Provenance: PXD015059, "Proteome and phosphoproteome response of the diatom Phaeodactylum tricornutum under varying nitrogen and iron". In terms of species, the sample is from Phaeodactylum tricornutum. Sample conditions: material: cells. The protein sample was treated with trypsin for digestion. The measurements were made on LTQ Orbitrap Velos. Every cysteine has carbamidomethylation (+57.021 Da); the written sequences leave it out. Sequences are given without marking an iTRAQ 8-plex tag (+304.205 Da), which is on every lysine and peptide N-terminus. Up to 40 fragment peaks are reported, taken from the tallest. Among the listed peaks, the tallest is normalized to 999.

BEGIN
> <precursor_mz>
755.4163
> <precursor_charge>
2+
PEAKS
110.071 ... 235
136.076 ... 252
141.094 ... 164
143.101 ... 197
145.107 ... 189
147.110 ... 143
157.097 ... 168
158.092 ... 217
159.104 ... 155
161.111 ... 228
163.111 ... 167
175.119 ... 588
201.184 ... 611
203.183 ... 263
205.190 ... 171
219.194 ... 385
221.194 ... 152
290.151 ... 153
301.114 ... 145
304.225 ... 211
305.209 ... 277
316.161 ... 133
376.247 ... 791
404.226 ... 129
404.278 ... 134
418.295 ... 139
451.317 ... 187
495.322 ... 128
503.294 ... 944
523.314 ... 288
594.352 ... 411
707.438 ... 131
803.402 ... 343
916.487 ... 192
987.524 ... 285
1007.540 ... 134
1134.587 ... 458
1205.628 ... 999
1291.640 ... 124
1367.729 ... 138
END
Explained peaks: y1-NH3 158.092; y1 175.119; int. AND 301.114; y3-NH3 316.161; b1 376.247; y4 404.226; a2 495.322; y5 503.294; b2 523.314; b3 594.352; b4 707.438; y8 803.402; y9 916.487; y10 987.524; b7 1007.540; y11 1134.587
ID: AFAIANDVATGR
Confidence in the match: 99%
Molecular formula: C59[13C]7H108N19[15N]O20
Calculated monoisotopic mass: 1508.8254 Da
Mass error: -4.9 ppm
Share of listed intensity explained: 48%
Cleavages seen: 7 of 11
Stretches of unproven order: A5-D7, A9-G11